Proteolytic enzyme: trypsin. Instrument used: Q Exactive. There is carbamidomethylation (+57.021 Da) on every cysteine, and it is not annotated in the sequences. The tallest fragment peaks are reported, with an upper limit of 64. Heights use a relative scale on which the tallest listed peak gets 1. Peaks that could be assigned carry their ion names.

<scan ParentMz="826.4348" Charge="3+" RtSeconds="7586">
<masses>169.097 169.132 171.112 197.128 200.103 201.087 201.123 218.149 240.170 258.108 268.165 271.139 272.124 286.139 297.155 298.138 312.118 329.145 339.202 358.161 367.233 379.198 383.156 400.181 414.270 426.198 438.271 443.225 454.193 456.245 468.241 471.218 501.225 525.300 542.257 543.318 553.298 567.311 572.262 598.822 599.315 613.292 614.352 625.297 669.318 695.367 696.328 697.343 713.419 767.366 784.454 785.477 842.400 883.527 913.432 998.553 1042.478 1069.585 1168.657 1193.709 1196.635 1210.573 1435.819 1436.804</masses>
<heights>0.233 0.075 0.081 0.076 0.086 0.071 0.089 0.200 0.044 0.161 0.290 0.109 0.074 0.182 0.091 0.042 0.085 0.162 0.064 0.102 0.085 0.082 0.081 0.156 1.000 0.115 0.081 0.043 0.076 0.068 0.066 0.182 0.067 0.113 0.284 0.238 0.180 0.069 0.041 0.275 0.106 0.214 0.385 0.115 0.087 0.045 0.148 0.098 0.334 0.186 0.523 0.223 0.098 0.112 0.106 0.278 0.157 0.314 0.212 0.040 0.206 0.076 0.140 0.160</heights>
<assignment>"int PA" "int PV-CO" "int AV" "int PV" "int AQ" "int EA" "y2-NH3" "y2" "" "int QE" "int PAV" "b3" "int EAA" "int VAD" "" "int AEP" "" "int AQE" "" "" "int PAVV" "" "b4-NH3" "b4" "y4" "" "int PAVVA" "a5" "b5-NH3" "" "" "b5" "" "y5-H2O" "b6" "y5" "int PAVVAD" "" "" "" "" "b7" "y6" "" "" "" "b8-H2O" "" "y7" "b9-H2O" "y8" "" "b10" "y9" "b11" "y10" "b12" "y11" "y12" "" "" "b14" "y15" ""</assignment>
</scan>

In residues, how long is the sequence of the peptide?
A total of 27 residues.

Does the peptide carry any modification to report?
No, none.

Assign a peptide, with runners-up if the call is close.
AAQEAAATAGAEPAVVADVAVAEPVAK
Estimated confidence: 0.99

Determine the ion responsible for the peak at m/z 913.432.
The signal at m/z 913.432 is annotated b11: the first 11 residues (AAQEAAATAGA), charge 1+.

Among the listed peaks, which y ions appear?
y2, y4, y5, y6, y7, y8, y9, y10, y11, y12 and y15.